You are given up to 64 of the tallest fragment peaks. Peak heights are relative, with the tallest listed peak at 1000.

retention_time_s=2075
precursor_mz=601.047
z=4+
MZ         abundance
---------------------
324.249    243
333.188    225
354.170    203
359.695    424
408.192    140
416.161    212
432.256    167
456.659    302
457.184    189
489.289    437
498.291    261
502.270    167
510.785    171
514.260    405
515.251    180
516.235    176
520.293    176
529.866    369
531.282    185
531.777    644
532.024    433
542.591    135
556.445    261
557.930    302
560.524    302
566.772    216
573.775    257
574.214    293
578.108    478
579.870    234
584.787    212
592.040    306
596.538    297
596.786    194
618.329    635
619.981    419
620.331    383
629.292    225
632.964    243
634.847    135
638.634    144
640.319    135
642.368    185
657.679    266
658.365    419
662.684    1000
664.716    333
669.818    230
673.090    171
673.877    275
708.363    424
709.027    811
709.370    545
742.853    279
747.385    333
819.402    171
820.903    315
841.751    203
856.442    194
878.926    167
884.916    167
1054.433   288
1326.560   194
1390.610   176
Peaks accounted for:
mz,ion
333.188,y3
416.161,b3
432.256,y4
489.289,y5
515.251,y9-NH3++
596.538,p-H2O++++
596.786,p-NH3++++
618.329,y6
619.981,y15+++
658.365,y11++
662.684,y16+++
669.818,b10-NH3++
708.363,y17+++
742.853,b11++
Proposed sequence: YDHQREQELREWIEGVTGR
Confidence: 90%
Formula: C103H157N33O34; Explained intensity: 27%; Bonds covered: 9 of 18; Measured neutral mass: 2400.159 Da; Stretches of unproven order: Y1-D2, R5-E8, L9-E11, W12-I13, T17-R19

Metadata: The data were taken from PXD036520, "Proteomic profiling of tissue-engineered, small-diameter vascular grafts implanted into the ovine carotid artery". The sample was taken from Ovis aries. Proteins were proteolysed with trypsin. The mass spectrometer used for acquisition was timsTOF Pro.